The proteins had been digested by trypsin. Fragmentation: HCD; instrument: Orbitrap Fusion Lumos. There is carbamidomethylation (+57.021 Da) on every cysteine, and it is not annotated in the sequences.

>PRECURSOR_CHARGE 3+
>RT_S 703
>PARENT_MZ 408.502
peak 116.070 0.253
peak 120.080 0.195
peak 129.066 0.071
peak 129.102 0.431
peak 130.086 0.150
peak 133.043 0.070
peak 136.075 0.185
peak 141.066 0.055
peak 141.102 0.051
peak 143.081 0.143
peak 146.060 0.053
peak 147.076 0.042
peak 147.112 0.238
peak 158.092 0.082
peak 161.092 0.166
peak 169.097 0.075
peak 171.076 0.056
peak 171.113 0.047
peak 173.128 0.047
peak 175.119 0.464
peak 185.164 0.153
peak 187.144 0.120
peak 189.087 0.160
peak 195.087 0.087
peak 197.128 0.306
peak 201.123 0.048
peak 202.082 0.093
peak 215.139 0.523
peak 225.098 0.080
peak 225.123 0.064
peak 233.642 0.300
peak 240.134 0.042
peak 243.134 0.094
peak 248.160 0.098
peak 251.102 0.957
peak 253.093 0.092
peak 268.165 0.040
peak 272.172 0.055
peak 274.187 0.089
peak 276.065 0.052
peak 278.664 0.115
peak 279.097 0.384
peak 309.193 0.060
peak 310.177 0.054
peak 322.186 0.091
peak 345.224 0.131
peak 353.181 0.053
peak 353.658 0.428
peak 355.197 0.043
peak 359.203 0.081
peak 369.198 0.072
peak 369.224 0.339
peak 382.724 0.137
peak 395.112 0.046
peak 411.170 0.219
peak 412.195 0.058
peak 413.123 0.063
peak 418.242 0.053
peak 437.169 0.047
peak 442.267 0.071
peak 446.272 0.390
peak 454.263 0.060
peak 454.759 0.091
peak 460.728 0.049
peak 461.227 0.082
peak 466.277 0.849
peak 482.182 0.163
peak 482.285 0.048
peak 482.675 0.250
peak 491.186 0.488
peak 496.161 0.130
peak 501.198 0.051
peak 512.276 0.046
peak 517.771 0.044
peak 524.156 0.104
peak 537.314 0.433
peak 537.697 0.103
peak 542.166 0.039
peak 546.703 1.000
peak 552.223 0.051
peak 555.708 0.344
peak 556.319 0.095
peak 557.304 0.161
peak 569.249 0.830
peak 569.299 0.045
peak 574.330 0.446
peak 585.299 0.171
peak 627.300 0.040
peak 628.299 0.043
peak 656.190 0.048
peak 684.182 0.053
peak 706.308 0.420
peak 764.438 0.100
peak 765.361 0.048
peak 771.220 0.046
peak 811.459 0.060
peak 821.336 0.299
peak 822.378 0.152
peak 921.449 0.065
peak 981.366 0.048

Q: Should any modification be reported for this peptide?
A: No, none.

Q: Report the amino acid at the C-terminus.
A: R, that is, arginine.

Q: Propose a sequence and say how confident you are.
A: LECDHCSFR (confident, 99%)

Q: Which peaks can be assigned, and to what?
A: 120.080 imm(F) | 133.043 imm(C(cam)) | 158.092 y1-NH3 | 175.119 y1 | 215.139 a2 | 225.123 b2-H2O | 243.134 b2 | 322.186 y2 | 353.658 y5 2+ | 411.170 y6 2+ | 413.123 int. CDH | 482.182 y7-H2O 2+ | 482.675 y7-NH3 2+ | 491.186 y7 2+ | 542.166 int. ECDH | 546.703 y8-H2O 2+ | 552.223 y4-NH3 | 555.708 y8 2+ | 569.249 y4 | 706.308 y5 | 821.336 y6 | 981.366 y7

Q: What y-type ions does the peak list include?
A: y1, y2, y4, y5, y6, y7 and y8.

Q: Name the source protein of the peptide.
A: Chromosome alignment-maintaining phosphoprotein 1 (CHAMP1, Q96JM3), residues 14 to 22.

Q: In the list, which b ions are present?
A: b2.